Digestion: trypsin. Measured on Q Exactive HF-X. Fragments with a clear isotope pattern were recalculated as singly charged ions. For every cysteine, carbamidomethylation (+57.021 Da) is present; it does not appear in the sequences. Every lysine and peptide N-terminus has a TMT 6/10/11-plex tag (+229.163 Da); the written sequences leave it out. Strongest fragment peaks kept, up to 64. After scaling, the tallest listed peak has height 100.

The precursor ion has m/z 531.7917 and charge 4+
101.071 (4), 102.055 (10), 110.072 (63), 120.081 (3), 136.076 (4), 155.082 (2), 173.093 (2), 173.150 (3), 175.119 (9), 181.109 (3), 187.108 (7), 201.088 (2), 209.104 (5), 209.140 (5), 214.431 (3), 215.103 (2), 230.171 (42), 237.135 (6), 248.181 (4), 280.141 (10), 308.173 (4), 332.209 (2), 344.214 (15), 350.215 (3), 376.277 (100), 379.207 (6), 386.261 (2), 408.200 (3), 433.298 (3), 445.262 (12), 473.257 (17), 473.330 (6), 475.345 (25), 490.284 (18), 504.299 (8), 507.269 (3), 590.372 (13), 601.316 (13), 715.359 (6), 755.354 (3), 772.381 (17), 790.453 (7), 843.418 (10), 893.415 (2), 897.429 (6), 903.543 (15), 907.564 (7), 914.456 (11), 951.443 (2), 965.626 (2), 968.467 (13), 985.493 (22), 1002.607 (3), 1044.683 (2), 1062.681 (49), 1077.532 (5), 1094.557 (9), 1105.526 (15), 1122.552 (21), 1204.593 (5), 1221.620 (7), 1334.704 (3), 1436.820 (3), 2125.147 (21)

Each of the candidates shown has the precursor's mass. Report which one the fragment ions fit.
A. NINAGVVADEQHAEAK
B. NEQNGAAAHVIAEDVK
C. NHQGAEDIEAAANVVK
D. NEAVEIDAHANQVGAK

Final answer: B, NEQNGAAAHVIAEDVK. A count of matched b and y ions gives 2 for A, 17 for B, 4 for C and 3 for D.

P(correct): 99%
Annotated peaks:
immonium Q 101.071
immonium E 102.055
immonium H 110.072
AE-CO internal 173.093
AH-CO internal 181.109
DV-CO internal 187.108
AE internal 201.088
AH internal 209.104
HV-CO internal 209.140
DV internal 215.103
tag ion 230.171
HV internal 237.135
AAH internal 280.141
AHV internal 308.173
b_1 344.214
y_1 376.277
AAHV internal 379.207
a_2 445.262
b_2 473.257
y_2 475.345
y_3 590.372
b_3 601.316
b_4 715.359
b_5-NH3 755.354
b_5 772.381
y_5 790.453
b_6 843.418
b_7-NH3 897.429
y_6 903.543
b_7 914.456
b_8-NH3 968.467
b_8 985.493
y_7 1002.607
a_9 1094.557
b_9-NH3 1105.526
b_9 1122.552
b_10-NH3 1204.593
b_10 1221.620
b_11 1334.704